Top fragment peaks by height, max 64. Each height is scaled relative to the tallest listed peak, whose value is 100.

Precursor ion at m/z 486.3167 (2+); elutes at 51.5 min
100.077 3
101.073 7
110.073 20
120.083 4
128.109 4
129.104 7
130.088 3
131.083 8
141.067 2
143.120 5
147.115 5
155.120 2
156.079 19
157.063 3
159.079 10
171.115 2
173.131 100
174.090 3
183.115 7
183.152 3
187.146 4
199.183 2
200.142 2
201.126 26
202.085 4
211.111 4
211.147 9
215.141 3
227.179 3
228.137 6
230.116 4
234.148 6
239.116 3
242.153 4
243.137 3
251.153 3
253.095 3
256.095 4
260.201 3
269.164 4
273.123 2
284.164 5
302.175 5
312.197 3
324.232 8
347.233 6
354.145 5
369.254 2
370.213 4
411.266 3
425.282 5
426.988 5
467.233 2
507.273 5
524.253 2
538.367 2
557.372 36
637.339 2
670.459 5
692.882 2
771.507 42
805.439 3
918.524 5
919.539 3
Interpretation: TVTLPLISK 0.99
Modified residues: none | Formula: C45H82N10O13 | Theoretical neutral mass: 970.6063 Da | Error: +12.9 ppm | Bond coverage: 6 of 8 | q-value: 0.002 | Neutral mass: 970.619 Da
Explained peaks:
129.104: y1-H2O+
130.088: y1-NH3+
147.115: y1+
173.131: a2+
183.115: b2-H2O+
183.152: int. LP-CO
187.146: int. TL-CO
199.183: int. LI-CO
201.126: b2+
211.147: int. LP
215.141: int. TL
227.179: int. LI
234.148: y2+
284.164: b3-H2O+
302.175: b3+
312.197: int. TLP
324.232: int. LPL
347.233: y3+
411.266: int. VTLP
425.282: int. TLPL
557.372: y5+
670.459: y6+
771.507: y7+

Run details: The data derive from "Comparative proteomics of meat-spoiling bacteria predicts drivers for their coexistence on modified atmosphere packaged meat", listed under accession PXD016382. Recorded for this sample: material: bacterial cells; medium: meat simulation medium; time: exponential growth phase. The peptides come from proteins digested with trypsin. These are HCD spectra acquired on Q Exactive HF-X.